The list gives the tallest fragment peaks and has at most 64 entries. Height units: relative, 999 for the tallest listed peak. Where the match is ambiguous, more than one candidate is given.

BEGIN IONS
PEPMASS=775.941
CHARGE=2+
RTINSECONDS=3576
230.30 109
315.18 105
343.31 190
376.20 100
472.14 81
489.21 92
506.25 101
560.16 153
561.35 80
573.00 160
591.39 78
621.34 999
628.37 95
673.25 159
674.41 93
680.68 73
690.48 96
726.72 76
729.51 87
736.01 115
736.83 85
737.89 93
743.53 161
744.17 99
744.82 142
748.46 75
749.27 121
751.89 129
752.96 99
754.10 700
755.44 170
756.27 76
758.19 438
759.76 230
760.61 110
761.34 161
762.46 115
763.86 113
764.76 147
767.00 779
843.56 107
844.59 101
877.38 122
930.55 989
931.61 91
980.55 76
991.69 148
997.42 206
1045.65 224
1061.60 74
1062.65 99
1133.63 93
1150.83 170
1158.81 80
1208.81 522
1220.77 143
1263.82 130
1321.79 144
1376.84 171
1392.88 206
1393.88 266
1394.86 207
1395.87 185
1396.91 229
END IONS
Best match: (+229.16)-IYDSNTGK(+42.01)LIR - 0.99
Elemental formula: C66[13C]4H116N17[15N]O21; Monoisotopic mass: 1549.8667 Da; Bonds covered: 10 of 10; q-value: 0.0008; Protein: RNA polymerase II subunit A C-terminal domain phosphatase (CTDP1, Q9Y5B0); Protein's organism: Homo sapiens; Measured neutral mass: 1549.867 Da; Order not shown by the fragments: none
Peak assignments: y5 at 628.37, y6 at 729.51, y7 at 843.56, y8 at 930.55, y9 at 1045.65, y10 at 1208.81, b1 at 343.31, b2 at 506.25, b3 at 621.34, b7 at 980.55, b8 at 1150.83, b9 at 1263.82, b10 at 1376.84, b4-H2O at 690.48, b8-NH3 at 1133.63, a1 or y5 2+ at 315.18, p-H2O 2+ at 767.00, y8 M+1 at 931.61

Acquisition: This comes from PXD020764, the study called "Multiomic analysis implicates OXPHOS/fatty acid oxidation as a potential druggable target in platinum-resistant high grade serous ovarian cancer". Source organism: Homo sapiens. Sample conditions: material: cells; health: high grade serous ovarian cancer; extract: acetyl-lysine peptide enrichment (acetylome); multiplexed conditions: cell line pairs (platinum-sensitive and resistant), carboplatin 8 h, 24 h or vehicle, plus bridge channel. The digesting enzyme was trypsin. Instrument used: Orbitrap Fusion. Fragmentation used: CID. The fragment scans are low resolution (about ±0.5 m/z).